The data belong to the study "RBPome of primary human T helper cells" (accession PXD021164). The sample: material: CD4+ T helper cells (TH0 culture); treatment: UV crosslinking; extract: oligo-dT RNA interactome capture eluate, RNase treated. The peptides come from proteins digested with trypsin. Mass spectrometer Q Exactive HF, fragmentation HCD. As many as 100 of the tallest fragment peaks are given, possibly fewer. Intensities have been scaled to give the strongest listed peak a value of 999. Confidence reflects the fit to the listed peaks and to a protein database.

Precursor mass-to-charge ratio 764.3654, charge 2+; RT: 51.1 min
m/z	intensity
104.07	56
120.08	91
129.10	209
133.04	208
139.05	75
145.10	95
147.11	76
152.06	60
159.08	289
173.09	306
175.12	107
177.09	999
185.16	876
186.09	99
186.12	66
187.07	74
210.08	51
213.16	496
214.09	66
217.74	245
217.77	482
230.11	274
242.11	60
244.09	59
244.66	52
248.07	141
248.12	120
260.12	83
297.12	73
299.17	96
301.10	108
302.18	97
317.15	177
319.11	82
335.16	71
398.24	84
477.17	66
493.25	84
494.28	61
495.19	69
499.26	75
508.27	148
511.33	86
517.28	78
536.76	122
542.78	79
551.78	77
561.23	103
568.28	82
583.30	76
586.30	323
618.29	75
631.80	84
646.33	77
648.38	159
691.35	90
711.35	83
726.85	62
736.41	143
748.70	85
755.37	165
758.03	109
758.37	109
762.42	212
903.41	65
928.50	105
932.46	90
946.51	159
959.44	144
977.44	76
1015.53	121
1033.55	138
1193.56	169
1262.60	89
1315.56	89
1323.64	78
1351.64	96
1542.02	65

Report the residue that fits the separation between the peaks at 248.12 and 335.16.
With a residue mass of 87.03, serine (S) matches the gap of 87.04.

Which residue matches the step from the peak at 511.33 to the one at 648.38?
A residue mass of 137.06, that of histidine (H), matches the observed gap of 137.05.

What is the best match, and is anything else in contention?
1) VLGQLHGGPSSC[+57.0215]SATG [0.99]

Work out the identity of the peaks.
133.04: immonium C(cam); 145.10: int AT-28; 159.08: y2-18; 173.09: int AT; 177.09: y2; 185.16: a2; 186.09: int GQ; 213.16: b2; 230.11: y3-18; 242.11: int GPS; 248.07: int SC[+57.0215]; 248.12: y3; 260.12: int SAT; 299.17: int LGQ; 301.10: int C[+57.0215]SA-18; 317.15: y4-18; 319.11: int C[+57.0215]SA; 335.16: y4; 398.24: b4; 477.17: y5-18; 495.19: y5; 508.27: b11-18(2+); 511.33: b5; 517.28: b11(2+); 631.80: b13-18(2+); 648.38: b6; 726.85: b15(2+); 755.37: precursor-18(2+); 762.42: b8; 928.50: b10-18; 946.51: b10; 1015.53: b11-18; 1033.55: b11; 1193.56: b12; 1262.60: b13-18; 1315.56: y14; 1351.64: b14

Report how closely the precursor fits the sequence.
The m/z calculates to 764.3646, so the error is +1.0 ppm.